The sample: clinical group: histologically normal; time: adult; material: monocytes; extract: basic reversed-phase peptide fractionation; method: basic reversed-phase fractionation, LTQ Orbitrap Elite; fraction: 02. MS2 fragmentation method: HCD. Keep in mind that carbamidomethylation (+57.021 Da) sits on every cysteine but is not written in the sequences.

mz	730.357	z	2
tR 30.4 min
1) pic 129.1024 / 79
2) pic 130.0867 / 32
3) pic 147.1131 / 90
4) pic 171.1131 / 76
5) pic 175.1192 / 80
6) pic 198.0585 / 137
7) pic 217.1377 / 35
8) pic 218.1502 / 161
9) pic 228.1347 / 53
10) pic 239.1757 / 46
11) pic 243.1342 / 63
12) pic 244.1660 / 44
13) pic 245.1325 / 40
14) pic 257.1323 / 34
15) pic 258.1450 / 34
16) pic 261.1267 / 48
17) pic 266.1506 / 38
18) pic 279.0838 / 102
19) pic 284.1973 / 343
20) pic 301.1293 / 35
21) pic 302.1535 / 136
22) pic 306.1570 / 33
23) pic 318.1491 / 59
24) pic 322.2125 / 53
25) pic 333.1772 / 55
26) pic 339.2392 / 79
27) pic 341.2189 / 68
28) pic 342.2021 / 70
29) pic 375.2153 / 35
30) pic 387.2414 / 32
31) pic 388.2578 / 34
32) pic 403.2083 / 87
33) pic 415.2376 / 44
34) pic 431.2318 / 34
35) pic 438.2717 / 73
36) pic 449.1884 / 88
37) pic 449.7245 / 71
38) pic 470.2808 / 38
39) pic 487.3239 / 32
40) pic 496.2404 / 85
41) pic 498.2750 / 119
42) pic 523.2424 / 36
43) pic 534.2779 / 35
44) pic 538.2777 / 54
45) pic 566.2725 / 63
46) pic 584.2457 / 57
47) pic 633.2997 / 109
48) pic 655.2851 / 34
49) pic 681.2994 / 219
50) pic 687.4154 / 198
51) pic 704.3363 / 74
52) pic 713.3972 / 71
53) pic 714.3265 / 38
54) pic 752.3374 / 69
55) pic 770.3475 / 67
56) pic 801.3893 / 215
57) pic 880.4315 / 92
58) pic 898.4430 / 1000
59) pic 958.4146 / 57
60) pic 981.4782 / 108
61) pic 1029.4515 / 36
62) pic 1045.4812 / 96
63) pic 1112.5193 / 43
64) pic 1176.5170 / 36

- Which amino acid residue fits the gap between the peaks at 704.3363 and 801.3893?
  The match is proline (P): gap 97.0530, residue mass 97.0528.

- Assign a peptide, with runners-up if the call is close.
  LGLMM(+15.99)PPAHYDAK, 99%

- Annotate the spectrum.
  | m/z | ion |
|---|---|
| 147.1131 | y1 |
| 218.1502 | y2 |
| 333.1772 | y3 |
| 496.2404 | y4 |
| 633.2997 | y5 |
| 704.3363 | y6 |
| 801.3893 | y7 |
| 898.4430 | y8 |
| 449.7245 | y8^2 |
| 1045.4812 | y9 |
| 523.2424 | y9^2 |
| 1176.5170 | y10 |
| 171.1131 | b2 |
| 284.1973 | b3 |
| 415.2376 | b4 |
| 129.1024 | y1-18 |
| 130.0867 | y1-17 |
| 880.4315 | y8-18 |
| 981.4782 | y9-64 |
| 1112.5193 | y10-64 |
| 498.2750 | b5-64 |
| 387.2414 | a4 |
| 217.1377 | LM-28 internal |
| 245.1325 | LM internal |
| 266.1506 | PPA internal |
| 279.0838 | MM(+15.99) internal |
| 301.1293 | HY internal |
| 302.1535 | GLM internal |
| 306.1570 | PAH internal |
| 403.2083 | PPAH internal |
| 449.1884 | GLMM(+15.99) internal |
| 566.2725 | PPAHY internal |
| 584.2457 | PAHYD internal |
| 655.2851 | PAHYDA internal |
| 681.2994 | PPAHYD internal |

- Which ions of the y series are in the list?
  y1, y2, y3, y4, y5, y6, y7, y8, y9 and y10.

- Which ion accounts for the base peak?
  At m/z 898.4430 the ion is y8, which denotes the last 8 residues (PPAHYDAK), charge 1+.

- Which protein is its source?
  Annexin A6 (ANXA6, P08133), residues 430 to 442.